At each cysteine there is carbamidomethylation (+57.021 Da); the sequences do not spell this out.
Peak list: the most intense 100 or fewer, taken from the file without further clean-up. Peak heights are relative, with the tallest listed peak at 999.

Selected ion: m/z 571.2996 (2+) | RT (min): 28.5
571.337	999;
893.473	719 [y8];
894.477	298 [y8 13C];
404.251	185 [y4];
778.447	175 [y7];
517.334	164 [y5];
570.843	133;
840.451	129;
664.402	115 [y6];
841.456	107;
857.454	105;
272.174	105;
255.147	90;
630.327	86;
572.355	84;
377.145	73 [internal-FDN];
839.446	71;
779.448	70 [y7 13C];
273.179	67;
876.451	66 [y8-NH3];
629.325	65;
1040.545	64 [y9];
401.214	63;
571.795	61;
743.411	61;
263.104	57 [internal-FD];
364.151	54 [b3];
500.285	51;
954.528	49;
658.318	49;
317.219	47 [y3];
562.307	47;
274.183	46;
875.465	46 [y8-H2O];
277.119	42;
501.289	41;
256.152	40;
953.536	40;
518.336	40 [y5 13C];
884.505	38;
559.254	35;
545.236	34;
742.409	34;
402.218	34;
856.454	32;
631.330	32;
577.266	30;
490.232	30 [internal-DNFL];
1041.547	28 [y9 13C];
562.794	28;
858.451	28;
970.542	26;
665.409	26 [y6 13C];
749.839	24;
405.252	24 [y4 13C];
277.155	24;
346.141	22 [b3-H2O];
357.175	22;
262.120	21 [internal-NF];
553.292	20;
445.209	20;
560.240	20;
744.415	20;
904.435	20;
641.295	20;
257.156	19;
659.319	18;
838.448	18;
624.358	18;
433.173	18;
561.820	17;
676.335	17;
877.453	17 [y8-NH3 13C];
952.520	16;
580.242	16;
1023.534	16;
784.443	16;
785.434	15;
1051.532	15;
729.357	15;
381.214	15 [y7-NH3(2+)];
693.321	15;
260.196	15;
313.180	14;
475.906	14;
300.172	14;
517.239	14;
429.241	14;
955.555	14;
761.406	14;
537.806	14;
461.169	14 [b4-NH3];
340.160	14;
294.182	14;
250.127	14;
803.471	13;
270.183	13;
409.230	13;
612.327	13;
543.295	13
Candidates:
- TFDNFLSVAK (99%)
Mods: none
Monoisotopic mass: 1140.5815 Da
Mass error: +2.7 ppm
Bond coverage: 7 of 9
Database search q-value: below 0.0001
Protein match: DofB protein (dofB, Q1D4M7)
Location: 109-118
Taxon: Myxococcus xanthus
Residues the ladder does not order: V8-K10

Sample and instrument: The sample is from Myxococcus xanthus DK 1622. Sample details: strain: DK1622 background; material: cells. Proteins were subjected to digestion with trypsin. Acquired on Orbitrap Exploris 480 with HCD.